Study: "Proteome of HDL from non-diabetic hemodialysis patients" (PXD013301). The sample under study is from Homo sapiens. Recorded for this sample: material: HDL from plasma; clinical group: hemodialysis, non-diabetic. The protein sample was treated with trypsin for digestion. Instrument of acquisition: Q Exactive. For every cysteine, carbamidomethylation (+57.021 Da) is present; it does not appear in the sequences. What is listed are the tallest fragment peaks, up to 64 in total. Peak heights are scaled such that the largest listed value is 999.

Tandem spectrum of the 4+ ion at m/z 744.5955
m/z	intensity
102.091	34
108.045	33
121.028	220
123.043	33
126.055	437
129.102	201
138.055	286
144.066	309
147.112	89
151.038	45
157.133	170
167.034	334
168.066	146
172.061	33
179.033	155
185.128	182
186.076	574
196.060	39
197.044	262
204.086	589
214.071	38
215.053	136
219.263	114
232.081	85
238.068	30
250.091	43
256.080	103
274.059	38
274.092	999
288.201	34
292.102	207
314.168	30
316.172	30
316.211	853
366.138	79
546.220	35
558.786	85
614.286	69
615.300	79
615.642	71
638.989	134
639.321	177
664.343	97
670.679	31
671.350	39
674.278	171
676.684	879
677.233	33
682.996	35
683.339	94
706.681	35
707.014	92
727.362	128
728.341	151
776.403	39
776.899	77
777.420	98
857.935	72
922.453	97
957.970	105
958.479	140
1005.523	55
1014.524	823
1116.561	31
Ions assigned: 147.112 = y1, 664.343 = y6, 777.420 = y7, 776.403 = y14^2, 857.935 = y15^2, 922.453 = y16^2, 615.300 = y16^3, 957.970 = y17^2, 638.989 = y17^3, 185.128 = b2, 314.168 = b3, 614.286 = b5, 776.899 = b14^2, 129.102 = y1-H2O, 157.133 = a2, 138.055 = HexNAc fragment, 144.066 = HexNAc fragment, 168.066 = HexNAc-2H2O, 186.076 = HexNAc-H2O, 204.086 = HexNAc, 274.092 = NeuAc-H2O, 292.102 = NeuAc, 366.138 = HexHexNAc, 676.684 = Y0^3, 1014.524 = Y0^2, 639.321 = y17^3 13C, 958.479 = y17^2 13C
Candidates:
#1 LAEYHAKATEHLSTLSEK plus O-linked sugar of composition HexNAc1Hex1NeuAc2 (+947.323 Da), site not determined | 90%
Precursor neutral mass: 2974.353 Da